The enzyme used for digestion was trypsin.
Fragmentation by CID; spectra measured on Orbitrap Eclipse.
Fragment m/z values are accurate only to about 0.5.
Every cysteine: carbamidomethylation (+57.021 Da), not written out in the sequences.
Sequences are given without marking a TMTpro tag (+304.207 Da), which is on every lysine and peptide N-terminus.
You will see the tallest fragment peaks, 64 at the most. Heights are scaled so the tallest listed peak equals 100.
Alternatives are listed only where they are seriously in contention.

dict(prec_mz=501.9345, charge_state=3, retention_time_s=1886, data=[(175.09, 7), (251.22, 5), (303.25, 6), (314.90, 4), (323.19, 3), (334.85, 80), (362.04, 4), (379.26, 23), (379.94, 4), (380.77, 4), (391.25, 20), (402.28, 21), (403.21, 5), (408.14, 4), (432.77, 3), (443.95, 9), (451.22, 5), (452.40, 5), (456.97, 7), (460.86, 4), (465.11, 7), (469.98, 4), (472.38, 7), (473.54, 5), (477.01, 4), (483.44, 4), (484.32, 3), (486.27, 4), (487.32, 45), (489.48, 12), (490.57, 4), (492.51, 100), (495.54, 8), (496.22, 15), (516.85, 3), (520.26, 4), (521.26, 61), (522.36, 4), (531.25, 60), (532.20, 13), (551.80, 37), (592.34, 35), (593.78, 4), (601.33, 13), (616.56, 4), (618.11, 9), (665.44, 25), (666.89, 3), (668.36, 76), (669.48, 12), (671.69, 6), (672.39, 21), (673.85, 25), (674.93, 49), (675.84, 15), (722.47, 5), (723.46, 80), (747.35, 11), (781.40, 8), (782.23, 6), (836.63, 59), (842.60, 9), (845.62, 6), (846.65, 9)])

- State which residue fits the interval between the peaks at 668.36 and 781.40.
  The two peaks differ by 113.04; this matches leucine or isoleucine (L/I), residue mass 113.08.

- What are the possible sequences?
  TDAMIHEVQR
Probability: 0.99

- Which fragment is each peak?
  492.51 y8++ | 723.46 b4 | 334.85 y5++ | 668.36 y5 | 521.26 b2 | 531.25 y4 | 487.32 b6++ | 551.80 b7++ | 592.34 b3 | 665.44 b9++ | 402.28 y3 | 391.25 y6++ | 496.22 p-H2O+++ | 532.20 y4 isotope | 601.33 b8++ | 669.48 y5 isotope | 781.40 y6 | 175.09 y1 | 303.25 y2 | 403.21 y3 isotope | 522.36 b2 isotope

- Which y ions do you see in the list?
  y1, y2, y3, y4, y5, y6 and y8.

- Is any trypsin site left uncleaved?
  No.